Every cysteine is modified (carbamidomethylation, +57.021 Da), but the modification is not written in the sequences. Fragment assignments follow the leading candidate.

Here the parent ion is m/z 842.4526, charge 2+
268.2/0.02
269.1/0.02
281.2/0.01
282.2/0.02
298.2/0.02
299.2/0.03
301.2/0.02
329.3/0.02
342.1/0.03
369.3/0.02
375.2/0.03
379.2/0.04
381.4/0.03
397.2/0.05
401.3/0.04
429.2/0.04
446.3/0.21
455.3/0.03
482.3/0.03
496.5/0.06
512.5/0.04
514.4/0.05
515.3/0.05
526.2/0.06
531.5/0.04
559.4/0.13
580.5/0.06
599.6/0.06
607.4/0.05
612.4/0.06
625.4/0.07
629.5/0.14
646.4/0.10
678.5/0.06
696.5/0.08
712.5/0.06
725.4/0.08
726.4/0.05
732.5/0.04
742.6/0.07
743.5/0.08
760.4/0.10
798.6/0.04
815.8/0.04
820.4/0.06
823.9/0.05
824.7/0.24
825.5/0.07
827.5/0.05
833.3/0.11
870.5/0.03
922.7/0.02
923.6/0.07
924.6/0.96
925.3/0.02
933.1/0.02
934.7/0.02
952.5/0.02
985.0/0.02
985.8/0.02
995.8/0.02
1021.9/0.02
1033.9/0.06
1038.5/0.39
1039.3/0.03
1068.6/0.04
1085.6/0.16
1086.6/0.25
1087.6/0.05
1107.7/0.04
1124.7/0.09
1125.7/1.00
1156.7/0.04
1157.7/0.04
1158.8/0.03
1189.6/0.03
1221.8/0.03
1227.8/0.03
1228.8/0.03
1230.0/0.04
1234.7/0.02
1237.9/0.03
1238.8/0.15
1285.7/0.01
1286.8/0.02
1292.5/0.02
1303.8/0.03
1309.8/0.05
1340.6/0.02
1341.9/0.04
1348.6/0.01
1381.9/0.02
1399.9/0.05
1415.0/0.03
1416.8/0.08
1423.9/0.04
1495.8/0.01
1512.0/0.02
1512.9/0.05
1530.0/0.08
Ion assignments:
381.4,y(3) +IIK(+8)
512.5,y(4) +M
599.6,y(5) +S
827.5,y(7) +NN
924.6,y(8) +P
1038.5,y(9) +N
1125.7,y(10) +S
1238.8,y(11) +I
1309.8,y(12) +A
1423.9,y(13) +N
712.5,y(13)²⁺
375.2,b(3) +FIN
446.3,b(4) +A
559.4,b(5) +I
646.4,b(6) +S
1085.6,b(10)
1303.8,b(12) +SM
1416.8,b(13) +I
1530.0,b(14) +I
696.5,y(6)-NH3
1107.7,y(10)-H2O
1221.8,y(11)-NH3
429.2,b(4)-NH3
629.5,b(6)-NH3
743.5,b(7)-NH3
1068.6,b(10)-NH3
1285.7,b(12)-H2O
1286.8,b(12)-NH3
1512.9,b(14)-NH3
531.5,a(5)
732.5,a(7)
760.4,b(7) or y(14)-H2O²⁺
833.3,prec-H2O²⁺
Match: FINAISNPNNSMIIK(+8)
Certainty: 99%
Other candidates: -
Molecular formula: C68[13C]6H122N18[15N]2O22S
Precursor error: +0.1 ppm
Intensity explained: 61%
Protein match: Uncharacterized protein (NWMN_1721, A0A0H3K982)
Observed mass: 1682.891 Da
Residues whose order the peaks leave open: F1-I2

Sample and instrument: Taxonomy: Staphylococcus aureus subsp. aureus str. Newman. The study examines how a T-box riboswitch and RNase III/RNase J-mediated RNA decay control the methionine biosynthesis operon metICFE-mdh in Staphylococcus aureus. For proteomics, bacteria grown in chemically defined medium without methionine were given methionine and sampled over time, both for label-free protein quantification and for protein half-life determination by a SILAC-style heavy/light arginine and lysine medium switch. Protease used: trypsin. Low-resolution MS/MS; allow 0.5 m/z on fragment masses.